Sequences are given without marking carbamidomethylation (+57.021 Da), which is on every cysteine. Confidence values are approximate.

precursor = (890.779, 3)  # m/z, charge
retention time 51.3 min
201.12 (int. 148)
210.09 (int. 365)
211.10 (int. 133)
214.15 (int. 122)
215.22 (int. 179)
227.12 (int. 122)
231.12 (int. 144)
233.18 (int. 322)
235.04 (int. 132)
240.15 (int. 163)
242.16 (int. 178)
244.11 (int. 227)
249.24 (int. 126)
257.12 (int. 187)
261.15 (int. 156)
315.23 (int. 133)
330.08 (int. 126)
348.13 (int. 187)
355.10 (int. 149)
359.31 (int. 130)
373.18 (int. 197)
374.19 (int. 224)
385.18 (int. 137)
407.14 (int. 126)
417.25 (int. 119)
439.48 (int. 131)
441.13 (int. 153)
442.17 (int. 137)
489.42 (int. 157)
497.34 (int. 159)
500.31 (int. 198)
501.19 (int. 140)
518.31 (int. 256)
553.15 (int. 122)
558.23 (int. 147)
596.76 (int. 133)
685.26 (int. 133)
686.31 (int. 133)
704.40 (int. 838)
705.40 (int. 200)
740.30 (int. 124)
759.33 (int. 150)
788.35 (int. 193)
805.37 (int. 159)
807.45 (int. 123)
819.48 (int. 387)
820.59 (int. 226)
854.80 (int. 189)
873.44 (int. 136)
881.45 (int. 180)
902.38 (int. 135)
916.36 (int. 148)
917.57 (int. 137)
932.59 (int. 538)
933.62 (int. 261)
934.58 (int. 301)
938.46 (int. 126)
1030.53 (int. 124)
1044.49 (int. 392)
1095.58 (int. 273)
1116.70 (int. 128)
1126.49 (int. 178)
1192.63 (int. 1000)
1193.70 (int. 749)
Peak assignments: 214.15 is a2, 242.16 is b2, 417.25 is y3, 500.31 is y4-H2O, 518.31 is y4, 704.40 is y5, 705.40 is y5 isotope, 788.35 is b7 or b14 2+, 819.48 is y6, 820.59 is y6 isotope, 932.59 is y7, 933.62 is y7 isotope, 1044.49 is b9, 1095.58 is y8, 1192.63 is y9, 1193.70 is y9 isotope
ID: IKESSGWQQVFTSPYLDWTIER - 99%
Modifications: none
Formula: C123H180N30O37
Matched intensity: 44%
Species: Homo sapiens
Neutral mass: 2669.315 Da

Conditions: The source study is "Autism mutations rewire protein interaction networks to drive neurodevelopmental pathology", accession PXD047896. The sample material stems from Homo sapiens. Conditions of this sample: method: Orbitrap Fusion Lumos, label-free. The proteins underwent trypsin digestion. Precursor fragmentation: HCD. Fragment m/z values are accurate only to about 0.5.